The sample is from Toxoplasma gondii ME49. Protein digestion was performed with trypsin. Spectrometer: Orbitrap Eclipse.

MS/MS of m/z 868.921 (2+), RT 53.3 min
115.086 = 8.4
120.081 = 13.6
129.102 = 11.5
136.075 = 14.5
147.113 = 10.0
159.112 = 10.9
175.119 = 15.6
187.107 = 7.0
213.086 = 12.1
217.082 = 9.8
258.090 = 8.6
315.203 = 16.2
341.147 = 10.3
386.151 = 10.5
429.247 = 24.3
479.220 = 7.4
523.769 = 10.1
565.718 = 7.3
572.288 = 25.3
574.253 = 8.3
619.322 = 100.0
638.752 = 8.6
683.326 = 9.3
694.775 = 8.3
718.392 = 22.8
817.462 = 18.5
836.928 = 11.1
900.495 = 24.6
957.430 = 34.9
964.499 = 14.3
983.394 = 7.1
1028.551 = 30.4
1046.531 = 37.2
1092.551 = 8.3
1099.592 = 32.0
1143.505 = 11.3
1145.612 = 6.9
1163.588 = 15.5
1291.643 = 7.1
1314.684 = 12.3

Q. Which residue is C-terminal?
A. The residue is arginine (R).

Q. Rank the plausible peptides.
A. AASESQAQM(ox)VVPAFER
Probability correct: 0.99

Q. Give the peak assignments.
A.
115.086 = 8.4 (a2)
120.081 = 13.6 (Imm-F)
129.102 = 11.5 (unassigned)
136.075 = 14.5 (unassigned)
147.113 = 10.0 (unassigned)
159.112 = 10.9 (unassigned)
175.119 = 15.6 (y1)
187.107 = 7.0 (unassigned)
213.086 = 12.1 (unassigned)
217.082 = 9.8 (unassigned)
258.090 = 8.6 (unassigned)
315.203 = 16.2 (unassigned)
341.147 = 10.3 (b4-H2O)
386.151 = 10.5 (unassigned)
429.247 = 24.3 (unassigned)
479.220 = 7.4 (unassigned)
523.769 = 10.1 (unassigned)
565.718 = 7.3 (unassigned)
572.288 = 25.3 (unassigned)
574.253 = 8.3 (b6)
619.322 = 100.0 (y5)
638.752 = 8.6 (unassigned)
683.326 = 9.3 (unassigned)
694.775 = 8.3 (unassigned)
718.392 = 22.8 (y6)
817.462 = 18.5 (y7)
836.928 = 11.1 (unassigned)
900.495 = 24.6 (y8-CH4SO)
957.430 = 34.9 (unassigned)
964.499 = 14.3 (y8)
983.394 = 7.1 (unassigned)
1028.551 = 30.4 (y9-CH4SO)
1046.531 = 37.2 (unassigned)
1092.551 = 8.3 (y9)
1099.592 = 32.0 (y10-CH4SO)
1143.505 = 11.3 (unassigned)
1145.612 = 6.9 (unassigned)
1163.588 = 15.5 (y10)
1291.643 = 7.1 (y11)
1314.684 = 12.3 (y12-CH4SO)

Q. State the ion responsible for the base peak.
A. Identity of m/z 619.322: y5 - the last 5 residues (PAFER), charge 1+.

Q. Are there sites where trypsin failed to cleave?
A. It has none.

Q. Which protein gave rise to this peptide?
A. Uncharacterized protein (TGME49_258970, S8F418), residues 866 to 881.

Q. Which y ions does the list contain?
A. y1, y5, y6, y7, y8, y9, y10 and y11.